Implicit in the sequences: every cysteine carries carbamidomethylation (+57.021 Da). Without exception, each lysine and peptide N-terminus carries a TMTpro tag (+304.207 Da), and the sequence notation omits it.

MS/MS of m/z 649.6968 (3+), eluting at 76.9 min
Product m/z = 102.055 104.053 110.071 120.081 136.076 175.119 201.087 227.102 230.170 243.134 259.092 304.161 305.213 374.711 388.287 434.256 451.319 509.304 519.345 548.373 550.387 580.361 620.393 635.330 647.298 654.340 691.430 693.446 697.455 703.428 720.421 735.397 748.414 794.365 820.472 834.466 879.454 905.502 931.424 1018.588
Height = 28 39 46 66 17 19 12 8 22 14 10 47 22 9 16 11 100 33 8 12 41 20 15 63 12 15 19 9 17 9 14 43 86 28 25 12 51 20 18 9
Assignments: {"immonium E": 102.055, "immonium M": 104.053, "immonium F": 120.081, "internal-LE": 243.134, "internal-EE": 259.092, "cleaved tag": 305.213, "b1": 434.256, "y1": 451.319, "y2": 550.387, "b3": 635.330, "y3": 697.455, "a4": 720.421, "b4": 748.414, "b5": 879.454}
Putative IDs:
1. ESNLMLEEFVK, probability 0.99
Calculated monoisotopic mass: 1946.0680 Da; Precursor error: +0.3 ppm; Matched intensity: 53%; Backbone bonds with an ion: 7 of 10; Neutral mass: 1946.069 Da
Further peaks fit a co-eluting peptide: GFPEVALHFVEDER/3 at m/z 650.34, with y1 175.119, y2 304.161, b2 509.304, y5 647.298, b4 735.397, y6 794.365, b5 834.466, b6 905.502, y7 931.424, b7 1018.588

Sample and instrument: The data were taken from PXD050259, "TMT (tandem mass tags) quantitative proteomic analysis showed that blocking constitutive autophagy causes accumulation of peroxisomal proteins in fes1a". Derived from Arabidopsis thaliana. Sample details: material: seedlings; medium: MS solid medium. Proteins were digested with trypsin. Fragmentation: HCD; instrument: Q Exactive HF.